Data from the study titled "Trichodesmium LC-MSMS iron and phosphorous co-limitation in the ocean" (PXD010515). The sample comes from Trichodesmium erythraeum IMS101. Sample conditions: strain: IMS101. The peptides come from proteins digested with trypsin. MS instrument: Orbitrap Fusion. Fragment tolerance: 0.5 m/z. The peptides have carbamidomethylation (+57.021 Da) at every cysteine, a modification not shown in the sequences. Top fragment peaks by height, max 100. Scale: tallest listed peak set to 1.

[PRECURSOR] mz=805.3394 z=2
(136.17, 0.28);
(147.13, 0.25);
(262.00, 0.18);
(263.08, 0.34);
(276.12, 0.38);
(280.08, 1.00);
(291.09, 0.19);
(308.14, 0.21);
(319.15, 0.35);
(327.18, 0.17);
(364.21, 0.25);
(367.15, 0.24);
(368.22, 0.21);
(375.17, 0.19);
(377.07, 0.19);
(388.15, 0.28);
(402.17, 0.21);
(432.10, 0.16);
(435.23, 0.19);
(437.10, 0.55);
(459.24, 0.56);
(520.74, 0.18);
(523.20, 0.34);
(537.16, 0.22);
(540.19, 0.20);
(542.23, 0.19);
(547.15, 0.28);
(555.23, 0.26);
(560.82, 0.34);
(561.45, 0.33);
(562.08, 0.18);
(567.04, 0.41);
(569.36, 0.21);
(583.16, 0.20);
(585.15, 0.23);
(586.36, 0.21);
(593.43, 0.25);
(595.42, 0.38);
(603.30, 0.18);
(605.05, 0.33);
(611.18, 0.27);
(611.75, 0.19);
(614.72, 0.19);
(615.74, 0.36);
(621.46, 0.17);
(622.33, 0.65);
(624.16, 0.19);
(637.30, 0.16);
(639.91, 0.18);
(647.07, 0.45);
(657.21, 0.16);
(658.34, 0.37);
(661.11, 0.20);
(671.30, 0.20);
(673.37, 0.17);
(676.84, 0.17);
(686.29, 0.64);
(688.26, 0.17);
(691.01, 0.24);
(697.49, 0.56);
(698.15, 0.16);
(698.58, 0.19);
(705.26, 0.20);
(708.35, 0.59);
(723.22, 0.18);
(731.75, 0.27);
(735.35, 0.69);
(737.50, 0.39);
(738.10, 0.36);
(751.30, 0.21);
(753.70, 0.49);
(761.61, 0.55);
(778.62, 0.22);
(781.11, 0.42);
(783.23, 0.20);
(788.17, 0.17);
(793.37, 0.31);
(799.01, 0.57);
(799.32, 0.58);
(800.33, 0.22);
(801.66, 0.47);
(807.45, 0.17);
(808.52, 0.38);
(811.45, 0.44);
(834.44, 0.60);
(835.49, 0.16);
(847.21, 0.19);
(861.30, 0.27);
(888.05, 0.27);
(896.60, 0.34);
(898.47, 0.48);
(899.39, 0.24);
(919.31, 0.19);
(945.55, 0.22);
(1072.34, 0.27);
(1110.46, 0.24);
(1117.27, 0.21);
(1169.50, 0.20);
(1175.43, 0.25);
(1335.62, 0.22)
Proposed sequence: CFEM[Oxidation]QVLYGM[Oxidation]GDK 0.99
Calculated mass: 1608.6622 Da | Explained intensity: 18% | Bond coverage: 9 of 12 | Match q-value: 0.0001 | Species: Trichodesmium erythraeum | Neutral mass: 1608.664 Da | Residues whose order the peaks leave open: C1-F2, M4-Q5, G9-M10
Fragment matches: 147.13 y1, 262.00 y2, 319.15 y3, 523.20 y5, 686.29 y6, 799.32 y7, 898.47 y8, 308.14 b2, 437.10 b3, 280.08 a2, 136.17 Y immonium, 800.33 y7+i, 899.39 y8+i